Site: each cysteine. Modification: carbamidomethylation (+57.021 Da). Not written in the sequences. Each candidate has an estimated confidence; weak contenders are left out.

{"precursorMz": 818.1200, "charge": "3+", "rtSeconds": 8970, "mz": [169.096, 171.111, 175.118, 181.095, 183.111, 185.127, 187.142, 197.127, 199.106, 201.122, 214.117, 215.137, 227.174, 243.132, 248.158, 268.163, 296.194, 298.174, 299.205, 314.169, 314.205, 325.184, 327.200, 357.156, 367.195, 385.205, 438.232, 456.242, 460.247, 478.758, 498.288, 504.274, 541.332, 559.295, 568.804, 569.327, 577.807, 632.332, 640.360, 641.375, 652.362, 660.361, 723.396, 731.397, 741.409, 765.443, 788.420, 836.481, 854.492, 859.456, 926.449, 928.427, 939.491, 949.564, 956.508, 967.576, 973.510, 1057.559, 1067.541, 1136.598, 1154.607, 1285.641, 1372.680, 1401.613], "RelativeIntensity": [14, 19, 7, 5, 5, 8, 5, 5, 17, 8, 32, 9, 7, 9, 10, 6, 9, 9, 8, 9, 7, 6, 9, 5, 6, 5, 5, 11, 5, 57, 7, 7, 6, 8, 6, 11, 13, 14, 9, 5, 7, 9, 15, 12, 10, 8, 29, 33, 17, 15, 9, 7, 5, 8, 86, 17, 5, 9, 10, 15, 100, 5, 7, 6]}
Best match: AAALELATLLLSMPTPAGVQQQTK [99%]
Elemental formula: C108H186N28O34S
Mass error: -1.0 ppm
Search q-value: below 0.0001
Species: Sparus aurata
Precursor neutral mass: 2451.338 Da
Stretches of unproven order: T23-K24
Fragment matches: int. PA 169.096, int. PT-CO 171.111, int. PT-H2O 181.095, int. LS-H2O 183.111, int. AL 185.127, int. TL-CO 187.142, int. TL-H2O 197.127, int. PT 199.106, int. LS 201.122, b3 214.117, int. TL 215.137, int. LL 227.174, int. LE 243.132, y2 248.158, int. LLS-H2O 296.194, a4 299.205, int. ALE 314.169, int. LLS 314.205, int. PAGV 325.184, b4 327.200, int. PTPA 367.195, int. AALE 385.205, b5-H2O 438.232, b5 456.242, y9²⁺ 478.758, y4 504.274, a6 541.332, y11-H2O²⁺ 568.804, b6 569.327, y11²⁺ 577.807, y5 632.332, b7 640.360, b8-H2O 723.396, y6 731.397, b8 741.409, y7 788.420, b9-H2O 836.481, b9 854.492, y8 859.456, b10-H2O 949.564, y9 956.508, b10 967.576, y10 1057.559, y11-H2O 1136.598, y11 1154.607, y12 1285.641, y13 1372.680

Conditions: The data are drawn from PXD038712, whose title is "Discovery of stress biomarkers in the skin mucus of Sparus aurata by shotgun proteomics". Species of origin: Sparus aurata. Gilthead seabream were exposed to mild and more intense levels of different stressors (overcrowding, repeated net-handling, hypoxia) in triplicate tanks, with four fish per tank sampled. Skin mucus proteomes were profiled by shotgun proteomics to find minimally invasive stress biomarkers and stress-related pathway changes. Recorded for this sample: material: skin mucus; treatment: repeated net-handling. Digestion protease: trypsin. Mass spectrometer used: Q Exactive.